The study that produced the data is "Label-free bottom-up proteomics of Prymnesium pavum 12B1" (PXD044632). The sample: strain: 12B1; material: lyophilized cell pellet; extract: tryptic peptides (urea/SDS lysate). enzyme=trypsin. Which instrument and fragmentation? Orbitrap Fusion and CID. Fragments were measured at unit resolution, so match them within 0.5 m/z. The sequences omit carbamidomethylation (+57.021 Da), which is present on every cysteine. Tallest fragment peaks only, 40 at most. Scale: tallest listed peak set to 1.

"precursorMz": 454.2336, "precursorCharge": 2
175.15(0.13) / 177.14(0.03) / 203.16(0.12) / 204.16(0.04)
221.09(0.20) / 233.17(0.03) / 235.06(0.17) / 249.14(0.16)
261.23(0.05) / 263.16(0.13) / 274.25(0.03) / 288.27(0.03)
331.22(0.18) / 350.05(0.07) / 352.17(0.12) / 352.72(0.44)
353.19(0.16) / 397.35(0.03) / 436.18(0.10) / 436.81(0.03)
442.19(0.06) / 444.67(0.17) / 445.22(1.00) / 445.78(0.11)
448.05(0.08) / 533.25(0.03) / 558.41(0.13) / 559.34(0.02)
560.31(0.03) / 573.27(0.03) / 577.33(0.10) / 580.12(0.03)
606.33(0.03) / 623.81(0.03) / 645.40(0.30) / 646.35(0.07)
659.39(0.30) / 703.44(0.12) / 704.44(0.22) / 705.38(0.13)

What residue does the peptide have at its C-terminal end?
Arginine (R).

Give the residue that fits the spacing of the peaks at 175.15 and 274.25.
A gap of 99.10 fits valine (V), residue mass 99.07.

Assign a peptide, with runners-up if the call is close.
DFSNIGVR [near certain, 99%]

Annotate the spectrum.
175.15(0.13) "y1" / 177.14(0.03) "unknown" / 203.16(0.12) "unknown" / 204.16(0.04) "unknown"
221.09(0.20) "unknown" / 233.17(0.03) "unknown" / 235.06(0.17) "a2" / 249.14(0.16) "unknown"
261.23(0.05) "unknown" / 263.16(0.13) "b2" / 274.25(0.03) "y2" / 288.27(0.03) "unknown"
331.22(0.18) "y3" / 350.05(0.07) "b3" / 352.17(0.12) "unknown" / 352.72(0.44) "unknown"
353.19(0.16) "unknown" / 397.35(0.03) "unknown" / 436.18(0.10) "a4" / 436.81(0.03) "unknown"
442.19(0.06) "unknown" / 444.67(0.17) "unknown" / 445.22(1.00) "precursor-H2O++" / 445.78(0.11) "unknown"
448.05(0.08) "unknown" / 533.25(0.03) "unknown" / 558.41(0.13) "y5" / 559.34(0.02) "unknown"
560.31(0.03) "b5-NH3" / 573.27(0.03) "unknown" / 577.33(0.10) "b5" / 580.12(0.03) "unknown"
606.33(0.03) "a6" / 623.81(0.03) "unknown" / 645.40(0.30) "y6" / 646.35(0.07) "y6 13C"
659.39(0.30) "unknown" / 703.44(0.12) "unknown" / 704.44(0.22) "unknown" / 705.38(0.13) "unknown"

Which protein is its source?
RNA helicase (AB1Y20_000349, A0AB34K638), residues 1073 to 1080.

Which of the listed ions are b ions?
b2, b3 and b5.